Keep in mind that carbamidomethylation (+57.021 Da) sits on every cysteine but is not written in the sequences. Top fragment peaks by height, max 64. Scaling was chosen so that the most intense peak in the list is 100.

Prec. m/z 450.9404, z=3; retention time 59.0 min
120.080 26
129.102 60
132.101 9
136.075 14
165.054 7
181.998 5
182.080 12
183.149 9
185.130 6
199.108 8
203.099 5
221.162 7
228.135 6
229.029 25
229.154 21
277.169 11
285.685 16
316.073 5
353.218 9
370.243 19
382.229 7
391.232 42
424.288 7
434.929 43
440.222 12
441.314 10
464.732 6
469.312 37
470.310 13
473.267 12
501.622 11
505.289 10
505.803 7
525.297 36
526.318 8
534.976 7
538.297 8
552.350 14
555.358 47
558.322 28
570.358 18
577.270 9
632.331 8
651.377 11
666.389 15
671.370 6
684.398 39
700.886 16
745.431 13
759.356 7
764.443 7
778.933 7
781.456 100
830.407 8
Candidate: KLQVTPEGRIPL, probability 99%
Calculated mass: 1349.8031 Da
Bond coverage: 8 of 11
Source protein: 1-phosphatidylinositol 4,5-bisphosphate phosphodiesterase beta-1 (PLCB1, Q9NQ66)
Species: Homo sapiens
Neutral mass: 1349.799 Da
Peak labels: 781.456: y(7), 555.358: y(5), 391.232: y(7) 2+, 684.398: y(6), 469.312: b(4), 229.154: y(2), 370.243: b(3), 570.358: b(5), 285.685: b(5) 2+, 666.389: y(6)-H2O, 552.350: b(5)-H2O, 440.222: int PEGR, 277.169: b(5)-NH3 2+, 505.289: b(9) 2+, 441.314: a(4), 353.218: b(3)-NH3, 132.101: y(1), 199.108: int TP, 382.229: y(7)-H2O 2+, 228.135: int QV

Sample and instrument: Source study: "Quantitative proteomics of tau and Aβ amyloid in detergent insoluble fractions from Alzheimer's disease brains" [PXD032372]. Organism of origin: Homo sapiens. Digest: Lys-N. Instrument used: Orbitrap Eclipse. Fragmentation used: HCD.